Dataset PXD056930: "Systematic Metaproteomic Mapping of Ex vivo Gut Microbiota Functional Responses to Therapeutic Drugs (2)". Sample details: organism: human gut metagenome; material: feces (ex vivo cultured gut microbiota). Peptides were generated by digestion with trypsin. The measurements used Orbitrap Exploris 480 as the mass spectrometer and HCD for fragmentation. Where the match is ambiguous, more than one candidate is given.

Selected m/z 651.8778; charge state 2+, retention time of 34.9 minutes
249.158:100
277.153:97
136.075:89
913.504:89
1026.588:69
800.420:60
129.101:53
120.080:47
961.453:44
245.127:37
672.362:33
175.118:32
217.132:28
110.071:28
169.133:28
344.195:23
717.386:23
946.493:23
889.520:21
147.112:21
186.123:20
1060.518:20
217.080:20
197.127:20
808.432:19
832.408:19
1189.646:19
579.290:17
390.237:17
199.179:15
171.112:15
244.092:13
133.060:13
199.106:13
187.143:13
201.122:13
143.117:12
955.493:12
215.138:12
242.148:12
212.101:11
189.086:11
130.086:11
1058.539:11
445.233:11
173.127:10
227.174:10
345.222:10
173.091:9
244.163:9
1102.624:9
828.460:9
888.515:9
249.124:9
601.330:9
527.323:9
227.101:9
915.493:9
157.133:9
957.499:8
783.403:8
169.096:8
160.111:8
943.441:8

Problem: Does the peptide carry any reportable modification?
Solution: No modifications to list.

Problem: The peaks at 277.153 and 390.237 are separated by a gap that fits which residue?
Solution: The gap is 113.084, which matches leucine or isoleucine (L/I), residue mass 113.084.

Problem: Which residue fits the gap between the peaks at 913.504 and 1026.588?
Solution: The gap comes to 113.084. The residue that fits is leucine or isoleucine (L/I), residue mass 113.084.

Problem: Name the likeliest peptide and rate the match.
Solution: IYILQARPETV
Match probability: 0.99
Not ruled out: none in contention

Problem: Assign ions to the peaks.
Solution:
136.075,immonium Y
199.106,int PE-CO
199.179,int IL-CO
201.122,y(2)-H2O
227.101,int PE
227.174,int IL
242.148,int LQ
249.158,a(2)
277.153,b(2)
390.237,b(3)
601.330,y(5)
672.362,y(6)
783.403,y(7)-NH3
800.420,y(7)
913.504,y(8)
1026.588,y(9)
1189.646,y(10)